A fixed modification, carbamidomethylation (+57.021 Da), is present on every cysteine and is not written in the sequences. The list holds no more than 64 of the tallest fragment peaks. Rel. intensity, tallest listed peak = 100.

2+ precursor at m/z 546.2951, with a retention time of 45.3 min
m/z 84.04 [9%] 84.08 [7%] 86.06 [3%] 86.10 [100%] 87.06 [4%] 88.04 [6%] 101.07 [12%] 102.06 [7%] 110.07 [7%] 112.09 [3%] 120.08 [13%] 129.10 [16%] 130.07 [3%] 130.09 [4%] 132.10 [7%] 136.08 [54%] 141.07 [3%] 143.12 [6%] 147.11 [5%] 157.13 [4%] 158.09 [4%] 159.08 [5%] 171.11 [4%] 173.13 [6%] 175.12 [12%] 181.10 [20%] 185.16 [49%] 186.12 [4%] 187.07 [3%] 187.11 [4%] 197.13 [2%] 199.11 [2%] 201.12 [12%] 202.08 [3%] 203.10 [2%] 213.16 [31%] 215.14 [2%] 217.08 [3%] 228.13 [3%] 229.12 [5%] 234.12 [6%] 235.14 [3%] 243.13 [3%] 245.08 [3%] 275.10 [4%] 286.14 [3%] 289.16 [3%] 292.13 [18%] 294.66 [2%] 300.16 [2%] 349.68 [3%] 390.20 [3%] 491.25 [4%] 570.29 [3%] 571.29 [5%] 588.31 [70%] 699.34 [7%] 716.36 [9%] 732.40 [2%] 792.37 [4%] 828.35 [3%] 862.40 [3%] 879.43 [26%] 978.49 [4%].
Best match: IVYQPTTGGR (confident)
Modified residues: none
Theoretical neutral mass: 1090.5771 Da
Precursor error: -1.3 ppm
Bond coverage: 8 of 9
Organism: Danio rerio
Precursor neutral mass: 1090.576 Da
Order not shown by the fragments: none
What each peak is:
* 175.12 = y1
* 289.16 = y3
* 390.20 = y4
* 491.25 = y5
* 588.31 = y6
* 294.66 = y6++
* 716.36 = y7
* 879.43 = y8
* 978.49 = y9
* 213.16 = b2
* 158.09 = y1-NH3
* 570.29 = y6-H2O
* 571.29 = y6-NH3
* 699.34 = y7-NH3
* 349.68 = y7-H2O++
* 862.40 = y8-NH3
* 185.16 = a2
* 141.07 = TG-H2O internal
* 159.08 = TG internal
* 171.11 = PT-CO internal
* 181.10 = PT-H2O internal
* 199.11 = PT internal
* 203.10 = TT internal
* 292.13 = YQ internal
* 300.16 = PTT internal
* 84.04 = Q-NH3 immonium
* 86.10 = L/I immonium
* 101.07 = Q immonium
* 112.09 = R-NH3 immonium
* 136.08 = Y immonium

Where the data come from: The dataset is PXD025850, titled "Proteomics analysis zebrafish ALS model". Sample source (organism): Danio rerio. Experimental condition: material: whole larvae; time: 6 days post fertilization. Digestion was done with trypsin. Instrument: Q Exactive.